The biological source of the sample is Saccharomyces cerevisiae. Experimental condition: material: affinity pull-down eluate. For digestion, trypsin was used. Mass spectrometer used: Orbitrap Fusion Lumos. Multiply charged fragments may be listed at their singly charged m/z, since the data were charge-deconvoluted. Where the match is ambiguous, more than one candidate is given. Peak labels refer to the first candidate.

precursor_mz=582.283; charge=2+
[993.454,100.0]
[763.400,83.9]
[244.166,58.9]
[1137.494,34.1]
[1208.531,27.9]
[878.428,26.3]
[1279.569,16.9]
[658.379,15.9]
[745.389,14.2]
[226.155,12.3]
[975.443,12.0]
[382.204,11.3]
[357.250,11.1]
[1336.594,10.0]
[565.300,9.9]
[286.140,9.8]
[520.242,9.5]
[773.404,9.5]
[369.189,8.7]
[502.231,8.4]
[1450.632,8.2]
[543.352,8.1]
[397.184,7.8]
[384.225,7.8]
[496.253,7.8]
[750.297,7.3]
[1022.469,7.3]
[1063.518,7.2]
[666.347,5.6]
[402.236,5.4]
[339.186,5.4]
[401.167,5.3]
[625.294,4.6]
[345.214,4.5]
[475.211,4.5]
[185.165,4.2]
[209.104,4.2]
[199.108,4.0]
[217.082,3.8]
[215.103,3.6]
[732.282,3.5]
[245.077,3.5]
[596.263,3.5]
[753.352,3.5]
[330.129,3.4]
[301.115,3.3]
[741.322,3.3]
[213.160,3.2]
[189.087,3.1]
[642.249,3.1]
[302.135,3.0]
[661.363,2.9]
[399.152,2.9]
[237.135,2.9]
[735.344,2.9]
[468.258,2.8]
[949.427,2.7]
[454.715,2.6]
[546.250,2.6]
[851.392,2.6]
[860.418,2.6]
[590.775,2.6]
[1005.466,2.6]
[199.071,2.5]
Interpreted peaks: y2 +PK at 244.166, y3 +T at 345.214, y4 +G at 402.236, y5 +Y at 565.300, y6 +T at 666.347, y7 +P at 763.400, y7²⁺ at 382.204, y8 +D at 878.428, y9 +D at 993.454, b3 +AVD at 286.140, b4 +D at 401.167, y2-H2O at 226.155, y4-H2O at 384.225, y7-H2O at 745.389, y8-H2O at 860.418, y9-H2O at 975.443, int. PT at 199.108, int. VD at 215.103, int. VDD at 330.129, int. PTYGT at 520.242
First choice: AVDDPTYGTPK
Match confidence: 99%
Other candidates: none in contention
Formula: C51H78N12O19
Calculated mass: 1162.5506 Da
Cleavages seen: 8 of 10
Neutral mass: 1162.551 Da
Specificity: one end was not made by the enzyme
Order taken from the database: A1-V2, P10-K11